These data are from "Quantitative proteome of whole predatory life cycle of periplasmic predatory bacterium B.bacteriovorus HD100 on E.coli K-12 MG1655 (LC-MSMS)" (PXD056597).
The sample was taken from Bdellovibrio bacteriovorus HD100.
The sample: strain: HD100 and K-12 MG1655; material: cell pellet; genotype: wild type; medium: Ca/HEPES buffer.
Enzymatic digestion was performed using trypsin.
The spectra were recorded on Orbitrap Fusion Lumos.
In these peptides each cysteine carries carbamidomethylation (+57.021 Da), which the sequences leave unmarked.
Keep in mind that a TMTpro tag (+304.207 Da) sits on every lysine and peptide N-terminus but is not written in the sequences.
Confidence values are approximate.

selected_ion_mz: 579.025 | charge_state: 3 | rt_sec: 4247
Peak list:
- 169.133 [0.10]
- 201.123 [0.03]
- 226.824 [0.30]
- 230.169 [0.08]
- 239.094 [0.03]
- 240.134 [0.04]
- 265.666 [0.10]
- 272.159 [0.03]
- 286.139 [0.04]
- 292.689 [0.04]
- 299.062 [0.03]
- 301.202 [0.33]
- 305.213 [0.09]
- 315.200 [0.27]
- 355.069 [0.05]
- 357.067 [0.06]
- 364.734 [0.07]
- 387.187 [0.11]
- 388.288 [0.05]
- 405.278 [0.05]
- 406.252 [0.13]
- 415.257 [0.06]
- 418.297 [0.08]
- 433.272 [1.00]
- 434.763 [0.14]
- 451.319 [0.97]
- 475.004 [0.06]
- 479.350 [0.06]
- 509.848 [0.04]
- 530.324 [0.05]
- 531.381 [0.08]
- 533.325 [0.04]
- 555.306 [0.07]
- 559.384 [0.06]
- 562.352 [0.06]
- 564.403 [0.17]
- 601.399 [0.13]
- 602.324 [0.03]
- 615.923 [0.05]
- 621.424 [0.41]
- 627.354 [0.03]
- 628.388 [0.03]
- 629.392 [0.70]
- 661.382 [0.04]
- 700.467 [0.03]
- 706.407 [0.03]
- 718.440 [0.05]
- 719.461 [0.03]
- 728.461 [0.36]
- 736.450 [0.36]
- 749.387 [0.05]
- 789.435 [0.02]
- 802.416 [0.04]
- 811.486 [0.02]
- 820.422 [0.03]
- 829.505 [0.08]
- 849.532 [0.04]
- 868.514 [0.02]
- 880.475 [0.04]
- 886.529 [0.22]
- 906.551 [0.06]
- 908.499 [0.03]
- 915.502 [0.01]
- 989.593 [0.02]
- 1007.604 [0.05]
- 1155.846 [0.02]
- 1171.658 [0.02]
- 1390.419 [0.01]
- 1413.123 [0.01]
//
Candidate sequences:
1) QPVVTGLDGLK - high
Elemental formula: C66[13C]14H137N15[15N]4O22
Calculated monoisotopic mass: 1734.0537 Da
Intensity explained: 63%
Bonds covered: 10 of 10
From protein: Oxidoreductase family protein (Bd1496, Q6MMX6)
Protein positions: 284-294
Order taken from the database: none
Identified fragments: b1 (433.272), y1 (451.319), b3 (629.392), y3 (621.424), y4 (736.450), b4 (728.461), b6 (886.529), y2 (564.403), a3 (601.399), int TGLD (387.187), whole tag (305.213), b5 (829.505), y6 (906.551), y4-H2O (718.440), a1 (405.278), y7 (1007.604), b2 (530.324), int GLD (286.139), y5 (849.532), a4 (700.467), int VT (201.123), int TGL (272.159), b9 (1171.658), b6-H2O (868.514), y7-H2O (989.593)